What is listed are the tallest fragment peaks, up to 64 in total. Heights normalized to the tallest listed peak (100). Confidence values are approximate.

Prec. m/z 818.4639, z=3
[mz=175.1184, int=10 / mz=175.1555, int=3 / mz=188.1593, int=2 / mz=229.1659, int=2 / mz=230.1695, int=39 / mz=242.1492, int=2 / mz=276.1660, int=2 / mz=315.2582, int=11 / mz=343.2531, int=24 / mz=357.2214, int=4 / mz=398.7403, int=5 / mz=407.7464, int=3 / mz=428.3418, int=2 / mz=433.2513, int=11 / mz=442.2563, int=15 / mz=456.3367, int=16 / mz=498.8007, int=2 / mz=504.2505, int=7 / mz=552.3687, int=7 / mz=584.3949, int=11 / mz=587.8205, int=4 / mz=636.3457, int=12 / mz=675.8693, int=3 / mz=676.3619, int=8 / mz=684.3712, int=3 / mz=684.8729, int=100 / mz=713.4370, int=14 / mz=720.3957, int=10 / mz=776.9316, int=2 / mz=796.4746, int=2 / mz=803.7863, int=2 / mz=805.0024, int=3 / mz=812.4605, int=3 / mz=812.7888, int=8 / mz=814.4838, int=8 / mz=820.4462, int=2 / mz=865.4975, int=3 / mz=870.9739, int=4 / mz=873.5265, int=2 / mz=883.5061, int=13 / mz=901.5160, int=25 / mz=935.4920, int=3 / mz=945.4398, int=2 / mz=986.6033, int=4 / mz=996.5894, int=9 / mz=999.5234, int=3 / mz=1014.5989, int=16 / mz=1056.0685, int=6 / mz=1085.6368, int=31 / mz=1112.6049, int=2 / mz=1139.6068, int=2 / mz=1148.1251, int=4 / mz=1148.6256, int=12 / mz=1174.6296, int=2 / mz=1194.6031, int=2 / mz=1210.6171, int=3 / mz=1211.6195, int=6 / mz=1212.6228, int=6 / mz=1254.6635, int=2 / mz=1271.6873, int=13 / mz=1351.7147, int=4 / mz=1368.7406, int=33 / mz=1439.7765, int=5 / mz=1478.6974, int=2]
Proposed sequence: [TMT6plex]-IIQETSLAPPK[TMT6plex]PSENNTR (99%)
Chemical formula: C101[13C]8H183N27[15N]2O34 | Calculated monoisotopic mass: 2452.3691 Da | Explained intensity: 84% | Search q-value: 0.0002 | Observed mass: 2452.370 Da
What each peak is:
175.1184: y(1)
276.1660: y(2)
504.2505: y(4)
1174.6296: y(8)
587.8205: y(8)^2+
1271.6873: y(9)
636.3457: y(9)^2+
1368.7406: y(10)
684.8729: y(10)^2+
1439.7765: y(11)
720.3957: y(11)^2+
776.9316: y(12)^2+
820.4462: y(13)^2+
870.9739: y(14)^2+
935.4920: y(15)^2+
999.5234: y(16)^2+
1056.0685: y(17)^2+
343.2531: b(1)
456.3367: b(2)
584.3949: b(3)
713.4370: b(4)
814.4838: b(5)
901.5160: b(6)
1014.5989: b(7)
1085.6368: b(8)
1254.6635: y(9)-NH3
1351.7147: y(10)-NH3
675.8693: y(10)-H2O^2+
676.3619: y(10)-NH3^2+
796.4746: b(5)-H2O
883.5061: b(6)-H2O
996.5894: b(7)-H2O
315.2582: a(1)
428.3418: a(2)
873.5265: a(6)
986.6033: a(7)
812.4605: p-H2O^3+
812.7888: p-NH3^3+
242.1492: internal-IQ
552.3687: internal-PPK[TMT6plex]
865.4975: internal-PPK[TMT6plex]PSE
230.1695: tag ion

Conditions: Organism of origin: Gallus gallus. Conditions of this sample: strain: specific-pathogen-free chicken; material: bursa of Fabricius; fraction: 5. Enzymatic digestion was performed using trypsin. Run on Q Exactive Plus, fragmented with HCD.